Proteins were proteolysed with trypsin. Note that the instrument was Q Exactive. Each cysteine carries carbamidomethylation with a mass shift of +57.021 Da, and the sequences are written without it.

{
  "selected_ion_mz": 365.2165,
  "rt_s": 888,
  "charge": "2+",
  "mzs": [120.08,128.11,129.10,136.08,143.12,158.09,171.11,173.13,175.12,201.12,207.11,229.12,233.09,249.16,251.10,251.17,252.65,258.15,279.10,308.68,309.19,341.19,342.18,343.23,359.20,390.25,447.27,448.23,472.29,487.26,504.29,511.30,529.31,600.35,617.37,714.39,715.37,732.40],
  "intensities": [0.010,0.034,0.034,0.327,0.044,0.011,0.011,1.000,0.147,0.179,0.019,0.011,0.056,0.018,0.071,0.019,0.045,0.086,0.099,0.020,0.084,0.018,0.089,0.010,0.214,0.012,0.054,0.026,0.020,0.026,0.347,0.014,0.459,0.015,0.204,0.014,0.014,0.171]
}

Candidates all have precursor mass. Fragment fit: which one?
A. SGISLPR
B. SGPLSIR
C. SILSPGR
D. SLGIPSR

The answer is SLGIPSR, option D. Matched ions (b and y): 3 for A, 1 for B, 3 for C and 6 for D.

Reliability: probable
Peaks accounted for: [(143.12, "internal LG-CO"), (158.09, "y1-NH3"), (171.11, "internal LG"), (173.13, "a2"), (175.12, "y1"), (201.12, "b2"), (258.15, "b3"), (341.19, "y3-H2O"), (342.18, "y3-NH3"), (359.20, "y3"), (472.29, "y4"), (511.30, "y5-H2O"), (529.31, "y5")]